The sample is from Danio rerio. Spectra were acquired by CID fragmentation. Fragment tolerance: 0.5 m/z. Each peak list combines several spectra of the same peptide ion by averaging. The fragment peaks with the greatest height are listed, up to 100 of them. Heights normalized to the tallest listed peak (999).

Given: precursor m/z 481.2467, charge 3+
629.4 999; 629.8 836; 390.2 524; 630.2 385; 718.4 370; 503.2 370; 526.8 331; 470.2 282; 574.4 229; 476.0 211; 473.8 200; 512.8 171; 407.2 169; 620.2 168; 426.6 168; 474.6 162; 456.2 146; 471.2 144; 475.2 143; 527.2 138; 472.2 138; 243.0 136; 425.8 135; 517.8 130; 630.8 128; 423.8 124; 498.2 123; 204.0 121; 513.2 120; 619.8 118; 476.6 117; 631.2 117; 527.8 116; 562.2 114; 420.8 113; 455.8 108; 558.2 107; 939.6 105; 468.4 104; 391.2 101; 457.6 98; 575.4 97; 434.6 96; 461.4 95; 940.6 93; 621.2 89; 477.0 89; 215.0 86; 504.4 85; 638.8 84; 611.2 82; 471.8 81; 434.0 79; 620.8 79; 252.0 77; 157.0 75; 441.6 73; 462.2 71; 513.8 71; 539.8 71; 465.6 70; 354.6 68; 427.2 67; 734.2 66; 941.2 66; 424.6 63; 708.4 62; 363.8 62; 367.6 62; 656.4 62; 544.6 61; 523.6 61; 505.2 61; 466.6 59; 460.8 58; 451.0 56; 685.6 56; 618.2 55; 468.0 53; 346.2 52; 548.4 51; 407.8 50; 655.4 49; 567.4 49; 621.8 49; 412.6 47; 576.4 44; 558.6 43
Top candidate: ALWHVTC[Carbamidomethyl]AIADGK (firm, 99%)
Formula: C64H100N18O18S | Monoisotopic mass: 1440.7184 Da | Intensity explained: 33% | Cleavages seen: 8 of 12 | Stretches of unproven order: A1-L2, W3-H4, V5-T6, G12-K13
Fragment annotation:
204.0	y2
390.2	y4
503.2	y5
574.4	y6
367.6	y7 2+
468.0	y9 2+
629.4	y11 2+
708.4	b6
434.6	b7 2+
939.6	b8
470.2	b8 2+
526.8	b9 2+
562.2	b10 2+
619.8	b11 2+
461.4	b8-H2O 2+
391.2	y4 iso1
504.4	y5 iso1
575.4	y6 iso1